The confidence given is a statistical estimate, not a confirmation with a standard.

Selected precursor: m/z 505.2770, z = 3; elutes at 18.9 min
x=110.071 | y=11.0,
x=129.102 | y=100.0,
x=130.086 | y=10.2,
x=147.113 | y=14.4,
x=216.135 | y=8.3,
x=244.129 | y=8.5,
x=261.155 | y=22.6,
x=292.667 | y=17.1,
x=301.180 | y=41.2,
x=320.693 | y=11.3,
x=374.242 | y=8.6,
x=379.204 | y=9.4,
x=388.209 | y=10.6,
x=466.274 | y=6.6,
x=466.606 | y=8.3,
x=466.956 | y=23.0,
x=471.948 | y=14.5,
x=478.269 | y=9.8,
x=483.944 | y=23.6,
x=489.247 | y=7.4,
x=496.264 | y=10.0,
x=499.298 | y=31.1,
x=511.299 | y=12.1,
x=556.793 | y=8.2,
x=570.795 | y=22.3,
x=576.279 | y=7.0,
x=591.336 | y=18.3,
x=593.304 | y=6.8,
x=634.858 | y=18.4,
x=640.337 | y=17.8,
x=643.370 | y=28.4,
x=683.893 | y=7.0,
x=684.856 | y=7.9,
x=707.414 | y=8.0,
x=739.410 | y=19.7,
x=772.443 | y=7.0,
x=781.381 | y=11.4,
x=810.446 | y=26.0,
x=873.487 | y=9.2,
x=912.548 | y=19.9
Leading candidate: M[+15.9949]GKGVSKAVEHINK
Conf.: 99%
Runners-up: none
PTMs: oxidation on M1 | Calculated monoisotopic mass: 1512.8082 Da | Matched intensity: 54% | Taxon: Homo sapiens
Ions assigned:
| m/z | ion |
|---|---|
| 110.071 | imm(H) |
| 129.102 | y1-H2O |
| 130.086 | y1-NH3 |
| 147.113 | y1 |
| 244.129 | y2-NH3 |
| 261.155 | y2 |
| 374.242 | y3 |
| 379.204 | b8-H2O²⁺ |
| 388.209 | b8²⁺ |
| 483.944 | parent-CH4SO³⁺ |
| 489.247 | b5 |
| 511.299 | y4 |
| 570.795 | b11²⁺ |
| 576.279 | b6 |
| 591.336 | y11²⁺ |
| 640.337 | y5 |
| 683.893 | y13²⁺ |
| 739.410 | y6 |
| 810.446 | y7 |

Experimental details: The sample was obtained from Homo sapiens. Precursor fragmentation: HCD.